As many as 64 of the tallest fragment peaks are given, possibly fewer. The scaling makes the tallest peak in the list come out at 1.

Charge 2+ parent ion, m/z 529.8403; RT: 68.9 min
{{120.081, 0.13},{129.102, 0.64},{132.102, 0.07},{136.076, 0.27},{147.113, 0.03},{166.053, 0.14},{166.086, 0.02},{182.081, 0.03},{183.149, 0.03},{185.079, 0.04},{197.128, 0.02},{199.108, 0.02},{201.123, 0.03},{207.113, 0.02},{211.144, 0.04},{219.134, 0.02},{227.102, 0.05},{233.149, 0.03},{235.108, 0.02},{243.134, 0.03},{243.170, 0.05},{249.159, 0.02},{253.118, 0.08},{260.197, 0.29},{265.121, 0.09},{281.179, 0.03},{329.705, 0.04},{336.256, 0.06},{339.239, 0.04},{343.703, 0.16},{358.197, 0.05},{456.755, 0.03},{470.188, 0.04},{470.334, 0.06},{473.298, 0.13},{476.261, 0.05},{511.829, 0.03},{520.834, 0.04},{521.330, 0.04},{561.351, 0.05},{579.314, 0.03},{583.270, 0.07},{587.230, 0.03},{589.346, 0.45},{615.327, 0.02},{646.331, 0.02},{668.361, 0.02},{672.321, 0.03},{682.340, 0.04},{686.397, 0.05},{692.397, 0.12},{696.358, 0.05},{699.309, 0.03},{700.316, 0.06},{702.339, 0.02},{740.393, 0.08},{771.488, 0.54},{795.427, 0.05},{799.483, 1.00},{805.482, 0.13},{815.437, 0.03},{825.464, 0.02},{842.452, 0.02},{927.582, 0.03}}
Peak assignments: 132.10 [y1], 260.20 [y2], 470.33 [y4], 476.26 [b4], 589.35 [b5], 686.40 [b6], 343.70 [b6++], 799.48 [b7], 927.58 [b8], 243.17 [y2-NH3], 561.35 [a5], 771.49 [a7], 520.83 [precursor-H2O++], 521.33 [precursor-NH3++], 183.15 [LP-CO internal], 211.14 [LP internal], 339.24 [PIK internal], 120.08 [immonium F]
Match: TRAFLPIKL (95%)
Modifications: none; Molecular formula: C51H87N13O11; Monoisotopic mass: 1057.6648 Da; Share of listed intensity explained: 52%; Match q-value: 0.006; Protein match: Protein TASOR (TASOR, Q9UK61); Neutral mass: 1057.666 Da; Order taken from the database: T1-F4

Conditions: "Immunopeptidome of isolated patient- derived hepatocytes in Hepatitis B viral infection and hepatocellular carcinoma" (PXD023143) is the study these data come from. The biological material was derived from Homo sapiens. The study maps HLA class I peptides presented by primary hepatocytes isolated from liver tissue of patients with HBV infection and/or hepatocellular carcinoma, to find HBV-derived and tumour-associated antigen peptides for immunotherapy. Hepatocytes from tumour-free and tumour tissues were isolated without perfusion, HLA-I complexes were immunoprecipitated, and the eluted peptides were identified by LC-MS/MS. Conditions of this sample: extract: HLA-I bound peptides (immunoprecipitation). Digestion enzyme: none used. Mass spectrometer: Orbitrap Fusion Lumos. Fragmentation method: HCD.